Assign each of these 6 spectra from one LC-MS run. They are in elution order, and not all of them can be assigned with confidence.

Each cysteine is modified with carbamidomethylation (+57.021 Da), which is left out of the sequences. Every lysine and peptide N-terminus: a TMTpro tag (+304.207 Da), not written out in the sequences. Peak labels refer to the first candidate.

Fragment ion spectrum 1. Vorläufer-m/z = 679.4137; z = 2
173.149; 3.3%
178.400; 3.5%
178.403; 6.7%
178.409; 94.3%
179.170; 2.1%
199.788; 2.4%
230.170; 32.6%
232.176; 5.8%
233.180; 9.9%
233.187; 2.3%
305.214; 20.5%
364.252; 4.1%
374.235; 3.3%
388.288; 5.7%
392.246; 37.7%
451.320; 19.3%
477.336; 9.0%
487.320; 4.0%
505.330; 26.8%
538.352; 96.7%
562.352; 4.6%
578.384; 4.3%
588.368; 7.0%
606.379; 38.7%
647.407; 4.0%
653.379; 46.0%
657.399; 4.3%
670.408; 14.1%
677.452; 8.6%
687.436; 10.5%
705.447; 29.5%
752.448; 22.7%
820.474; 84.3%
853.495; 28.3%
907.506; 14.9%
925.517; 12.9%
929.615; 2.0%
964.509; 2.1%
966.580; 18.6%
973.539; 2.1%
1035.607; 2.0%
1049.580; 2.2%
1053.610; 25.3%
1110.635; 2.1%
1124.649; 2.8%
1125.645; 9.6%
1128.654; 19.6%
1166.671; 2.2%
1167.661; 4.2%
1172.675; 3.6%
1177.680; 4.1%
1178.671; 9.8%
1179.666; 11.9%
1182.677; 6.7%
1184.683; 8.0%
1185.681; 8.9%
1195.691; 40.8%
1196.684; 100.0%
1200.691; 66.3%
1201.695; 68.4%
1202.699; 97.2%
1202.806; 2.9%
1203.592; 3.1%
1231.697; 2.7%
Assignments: 451.320 = y(1) +K | 538.352 = y(2) +S | 653.379 = y(3) +D | 752.448 = y(4) +V | 853.495 = y(5) +T | 966.580 = y(6) +L | 392.246 = b(1) +S | 505.330 = b(2) +L | 606.379 = b(3) +T | 705.447 = b(4) +V | 820.474 = b(5) +D | 907.506 = b(6) +S | 487.320 = b(2)-H2O | 588.368 = b(3)-H2O | 687.436 = b(4)-H2O | 364.252 = a(1) | 477.336 = a(2) | 578.384 = a(3) | 677.452 = a(4) | 670.408 = precursor-H2O^2 | 305.214 = whole tag
Candidates:
1. SLTVDSK 0.95
Explained intensity: 44%; Bonds covered: 6 of 6; Neutral mass: 1356.813 Da; Cleavage: one end was not made by the enzyme; Order not shown by the fragments: none

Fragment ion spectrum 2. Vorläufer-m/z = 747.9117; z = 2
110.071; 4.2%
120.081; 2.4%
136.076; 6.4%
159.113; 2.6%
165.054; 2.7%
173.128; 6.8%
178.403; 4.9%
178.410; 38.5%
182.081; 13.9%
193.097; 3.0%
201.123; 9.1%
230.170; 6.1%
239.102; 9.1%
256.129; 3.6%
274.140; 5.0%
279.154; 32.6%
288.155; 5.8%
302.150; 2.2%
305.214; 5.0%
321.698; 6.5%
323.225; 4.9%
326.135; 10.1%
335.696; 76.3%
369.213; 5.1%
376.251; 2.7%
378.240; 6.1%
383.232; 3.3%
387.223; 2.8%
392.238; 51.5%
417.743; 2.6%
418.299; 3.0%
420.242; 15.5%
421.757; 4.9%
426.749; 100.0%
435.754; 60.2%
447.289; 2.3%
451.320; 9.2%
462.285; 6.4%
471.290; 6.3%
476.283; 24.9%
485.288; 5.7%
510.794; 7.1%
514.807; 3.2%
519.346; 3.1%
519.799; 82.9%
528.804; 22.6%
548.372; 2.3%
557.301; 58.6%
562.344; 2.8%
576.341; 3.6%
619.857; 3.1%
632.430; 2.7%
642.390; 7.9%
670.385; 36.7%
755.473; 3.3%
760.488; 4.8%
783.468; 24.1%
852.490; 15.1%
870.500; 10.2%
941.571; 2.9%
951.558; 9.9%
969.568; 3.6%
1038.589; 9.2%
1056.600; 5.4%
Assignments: 182.081 = y(1) +Y | 239.102 = y(2) +G | 326.135 = y(3) +S | 420.242 = b(1) +D | 557.301 = b(2) +H | 670.385 = b(3) +L | 783.468 = b(4) +L | 870.500 = b(5) +S | 435.754 = b(5)^2 | 969.568 = b(6) +V | 485.288 = b(6)^2 | 1056.600 = b(7) +S | 528.804 = b(7)^2 | 852.490 = b(5)-H2O | 426.749 = b(5)-H2O^2 | 951.558 = b(6)-H2O | 476.283 = b(6)-H2O^2 | 1038.589 = b(7)-H2O | 519.799 = b(7)-H2O^2 | 576.341 = b(8)-H2O^2 | 619.857 = b(9)-H2O^2 | 642.390 = a(3) | 755.473 = a(4) | 941.571 = a(6) | 173.128 = internal LS-CO | 201.123 = internal LS | 256.129 = internal SVS-H2O | 274.140 = internal SVS | 288.155 = internal SLS | 387.223 = internal LSVS | 110.071 = immonium H | 136.076 = immonium Y | 305.214 = whole tag
Candidates:
1. DHLLSVSLSGY 0.99
Explained intensity: 65%; Bonds covered: 10 of 10; Neutral mass: 1493.809 Da; Cleavage: one end was not made by the enzyme; Order not shown by the fragments: none

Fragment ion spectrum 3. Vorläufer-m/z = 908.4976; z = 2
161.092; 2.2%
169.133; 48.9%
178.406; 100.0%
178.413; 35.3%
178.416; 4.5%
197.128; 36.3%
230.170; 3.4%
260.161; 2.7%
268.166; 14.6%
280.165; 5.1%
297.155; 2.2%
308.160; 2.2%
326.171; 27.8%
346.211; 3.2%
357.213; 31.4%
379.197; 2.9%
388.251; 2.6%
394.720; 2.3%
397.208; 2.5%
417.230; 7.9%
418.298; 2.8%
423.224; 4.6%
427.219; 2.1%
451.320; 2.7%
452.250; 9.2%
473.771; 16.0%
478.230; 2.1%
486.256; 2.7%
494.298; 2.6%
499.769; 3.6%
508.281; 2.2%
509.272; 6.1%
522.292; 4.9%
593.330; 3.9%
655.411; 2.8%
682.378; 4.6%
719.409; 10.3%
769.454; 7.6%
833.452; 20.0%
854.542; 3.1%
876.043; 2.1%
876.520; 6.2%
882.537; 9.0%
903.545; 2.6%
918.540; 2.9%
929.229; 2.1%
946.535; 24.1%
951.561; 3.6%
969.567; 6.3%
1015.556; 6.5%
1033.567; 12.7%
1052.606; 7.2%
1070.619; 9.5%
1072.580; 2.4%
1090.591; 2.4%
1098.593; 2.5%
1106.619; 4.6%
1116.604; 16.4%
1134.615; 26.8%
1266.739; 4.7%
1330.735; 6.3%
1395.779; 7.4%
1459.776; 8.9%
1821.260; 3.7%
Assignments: 161.092 = y(2) +AA | 260.161 = y(3) +V | 357.213 = y(4) +P | 486.256 = y(5) +E | 682.378 = y(7) +PV | 452.250 = b(1) +M(ox) | 509.272 = b(2) +G | 719.409 = b(4) +PL | 833.452 = b(5) +N | 946.535 = b(6) +I | 1033.567 = b(7) +S | 1134.615 = b(8) +T | 1330.735 = b(10) +PV | 1459.776 = b(11) +E | 655.411 = b(4)-CH4SO | 769.454 = b(5)-CH4SO | 882.537 = b(6)-CH4SO | 969.567 = b(7)-CH4SO | 1015.556 = b(7)-H2O | 1070.619 = b(8)-CH4SO | 1116.604 = b(8)-H2O | 1266.739 = b(10)-CH4SO | 1395.779 = b(11)-CH4SO | 918.540 = a(6) | 1106.619 = a(8) | 268.166 = internal GPL | 308.160 = internal PVE-H2O | 326.171 = internal PVE | 397.208 = internal EPVA | 423.224 = internal PVEP | 427.219 = internal TPVE | 522.292 = internal PVEPV | 593.330 = internal PVEPVA
Candidates:
1. M(ox)GPLNISTPVEPVAA 0.99
Explained intensity: 49%; Bonds covered: 11 of 14; Neutral mass: 1814.981 Da; Cleavage: one end was not made by the enzyme; Order not shown by the fragments: P3-L4, P9-V10

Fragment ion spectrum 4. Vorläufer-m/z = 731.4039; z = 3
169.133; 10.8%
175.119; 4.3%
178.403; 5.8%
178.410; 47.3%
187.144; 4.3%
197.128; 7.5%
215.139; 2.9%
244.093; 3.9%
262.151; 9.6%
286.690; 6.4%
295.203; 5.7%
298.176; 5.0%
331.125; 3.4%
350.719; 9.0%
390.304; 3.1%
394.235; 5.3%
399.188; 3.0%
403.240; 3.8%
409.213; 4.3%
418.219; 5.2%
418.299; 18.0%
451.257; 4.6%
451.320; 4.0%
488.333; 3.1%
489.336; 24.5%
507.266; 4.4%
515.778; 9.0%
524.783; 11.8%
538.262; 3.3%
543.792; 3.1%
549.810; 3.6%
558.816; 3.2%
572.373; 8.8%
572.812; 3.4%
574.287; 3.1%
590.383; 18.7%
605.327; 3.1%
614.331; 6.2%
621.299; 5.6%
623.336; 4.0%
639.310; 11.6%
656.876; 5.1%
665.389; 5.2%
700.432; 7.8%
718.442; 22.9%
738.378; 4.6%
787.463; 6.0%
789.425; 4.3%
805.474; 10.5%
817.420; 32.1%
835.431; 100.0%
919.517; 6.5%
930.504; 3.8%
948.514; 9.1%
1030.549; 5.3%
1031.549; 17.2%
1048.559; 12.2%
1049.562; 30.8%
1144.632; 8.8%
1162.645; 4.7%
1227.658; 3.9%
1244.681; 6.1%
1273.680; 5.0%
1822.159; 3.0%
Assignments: 175.119 = y(1) +R | 262.151 = y(2) +S | 538.262 = y(4) +FE | 639.310 = y(5) +T | 738.378 = y(6) +V | 835.431 = y(7) +P | 418.219 = y(7)^2 | 948.514 = y(8) +I | 1031.549 = y(9) +T(-h2o) | 1144.632 = y(10) +I | 1273.680 = y(11) +E | 418.299 = b(1) +L | 489.336 = b(2) +A | 590.383 = b(3) +T | 718.442 = b(4) +Q | 805.474 = b(5) +S | 919.517 = b(6) +N | 1048.559 = b(7) +E | 1244.681 = b(9) +IT(-h2o) | 621.299 = y(5)-H2O | 817.420 = y(7)-H2O | 409.213 = y(7)-H2O^2 | 930.504 = y(8)-H2O | 572.373 = b(3)-H2O | 700.432 = b(4)-H2O | 787.463 = b(5)-H2O | 1030.549 = b(7)-H2O | 1227.658 = b(9)-NH3 | 390.304 = a(1) | 169.133 = internal IT(-h2o)-CO | 197.128 = internal IT(-h2o) | 244.093 = internal NE | 298.176 = internal PVT | 331.125 = internal SNE | 574.287 = internal PVTFE
Candidates:
1. LATQSNEIT(-h2o)IPVTFESR 0.55
2. LATQSNE(-h2o)ITIPVTFESR 0.30
Localization is not certain.
Neutral mass: 2191.190 Da

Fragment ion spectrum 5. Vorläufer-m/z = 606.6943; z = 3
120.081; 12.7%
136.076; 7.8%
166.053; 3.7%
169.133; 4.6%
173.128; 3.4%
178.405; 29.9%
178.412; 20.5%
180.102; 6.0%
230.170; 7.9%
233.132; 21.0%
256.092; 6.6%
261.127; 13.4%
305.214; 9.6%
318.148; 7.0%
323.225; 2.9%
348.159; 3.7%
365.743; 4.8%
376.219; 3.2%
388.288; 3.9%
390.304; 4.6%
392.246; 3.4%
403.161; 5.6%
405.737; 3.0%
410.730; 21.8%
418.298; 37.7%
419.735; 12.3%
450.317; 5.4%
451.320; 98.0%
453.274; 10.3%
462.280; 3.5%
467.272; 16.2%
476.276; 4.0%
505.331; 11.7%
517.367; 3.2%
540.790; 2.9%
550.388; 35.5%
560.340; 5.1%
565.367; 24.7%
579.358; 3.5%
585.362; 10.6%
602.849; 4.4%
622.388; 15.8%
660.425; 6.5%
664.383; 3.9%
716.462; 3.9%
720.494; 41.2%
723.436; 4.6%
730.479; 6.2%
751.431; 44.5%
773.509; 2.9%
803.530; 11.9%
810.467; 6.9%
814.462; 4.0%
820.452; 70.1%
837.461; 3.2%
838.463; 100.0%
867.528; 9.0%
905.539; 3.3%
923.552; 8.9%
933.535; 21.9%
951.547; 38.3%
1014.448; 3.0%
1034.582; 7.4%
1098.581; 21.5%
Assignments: 451.320 = y(1) +K | 550.388 = y(2) +V | 720.494 = y(4) +IG | 867.528 = y(5) +M(ox) | 418.298 = b(1) +I | 565.367 = b(2) +F | 622.388 = b(3) +G | 751.431 = b(4) +E | 838.463 = b(5) +S | 951.547 = b(6) +I | 1098.581 = b(7) +M(ox) | 803.530 = y(5)-CH4SO | 820.452 = b(5)-H2O | 933.535 = b(6)-H2O | 1034.582 = b(7)-CH4SO | 390.304 = a(1) | 723.436 = a(4) | 810.467 = a(5) | 923.552 = a(6) | 585.362 = precursor-CH4SO^3 | 233.132 = internal IM(ox)-CO | 261.127 = internal IM(ox) | 318.148 = internal M(ox)IG | 348.159 = internal SIM(ox) | 120.081 = immonium F | 305.214 = whole tag
Candidates:
1. IFGESIM(ox)IGVK 0.99
Explained intensity: 72%; Bonds covered: 9 of 10; Neutral mass: 1817.061 Da; Order not shown by the fragments: I8-G9

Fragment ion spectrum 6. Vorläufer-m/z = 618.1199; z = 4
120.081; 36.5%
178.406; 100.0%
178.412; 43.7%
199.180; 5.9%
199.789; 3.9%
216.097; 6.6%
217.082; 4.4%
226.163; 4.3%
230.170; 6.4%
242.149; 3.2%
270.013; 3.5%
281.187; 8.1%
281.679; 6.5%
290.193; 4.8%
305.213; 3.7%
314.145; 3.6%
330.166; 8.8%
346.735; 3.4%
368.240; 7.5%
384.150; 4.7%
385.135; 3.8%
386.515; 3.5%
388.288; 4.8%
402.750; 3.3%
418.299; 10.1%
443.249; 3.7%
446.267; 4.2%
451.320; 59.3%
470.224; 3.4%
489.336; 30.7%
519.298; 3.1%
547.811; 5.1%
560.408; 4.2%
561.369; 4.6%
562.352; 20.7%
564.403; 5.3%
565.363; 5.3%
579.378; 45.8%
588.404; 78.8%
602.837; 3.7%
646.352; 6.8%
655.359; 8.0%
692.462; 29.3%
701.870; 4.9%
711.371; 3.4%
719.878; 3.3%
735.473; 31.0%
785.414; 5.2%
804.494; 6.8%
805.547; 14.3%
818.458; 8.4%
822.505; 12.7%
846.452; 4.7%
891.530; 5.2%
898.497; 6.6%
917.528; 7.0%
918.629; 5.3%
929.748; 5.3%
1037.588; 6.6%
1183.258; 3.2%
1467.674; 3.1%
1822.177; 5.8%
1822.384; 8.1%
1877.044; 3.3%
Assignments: 451.320 = y(1) +K | 226.163 = y(1)^2 | 579.378 = y(2) +Q | 290.193 = y(2)^2 | 692.462 = y(3) +L | 346.735 = y(3)^2 | 805.547 = y(4) +L | 918.629 = y(5) +I | 418.299 = b(1) +L | 489.336 = b(2) +A | 588.404 = b(3) +V | 735.473 = b(4) +F | 822.505 = b(5) +S | 1037.588 = b(7) +SQ | 561.369 = y(2)-H2O | 562.352 = y(2)-NH3 | 281.679 = y(2)-NH3^2 | 804.494 = b(5)-H2O | 891.530 = b(6)-H2O | 560.408 = a(3) | 216.097 = internal SQ | 217.082 = internal SE | 242.149 = internal LQ | 314.145 = internal QGQ | 330.166 = internal SEL | 443.249 = internal SELI | 120.081 = immonium F | 305.213 = whole tag
Candidates:
1. LAVFSSQGQSELILLQK 0.99
Explained intensity: 59%; Bonds covered: 11 of 16; Neutral mass: 2468.450 Da; Cleavage: one end was not made by the enzyme; Order not shown by the fragments: S6-Q7, G8-L12

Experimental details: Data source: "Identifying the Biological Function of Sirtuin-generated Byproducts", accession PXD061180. The specimen is from Homo sapiens. The sample: strain: HCT116; material: cell lysate; extract: soluble fraction after 48-58 °C heat gradient; multiplexed treatments: water control, O-acetyl-ADP-ribose, ADP-ribose, nicotinamide, NAD, AMP (1 mM each). Protein digestion was performed with trypsin. The peptide ions were fragmented by HCD; the mass spectrometer was Orbitrap Fusion Lumos.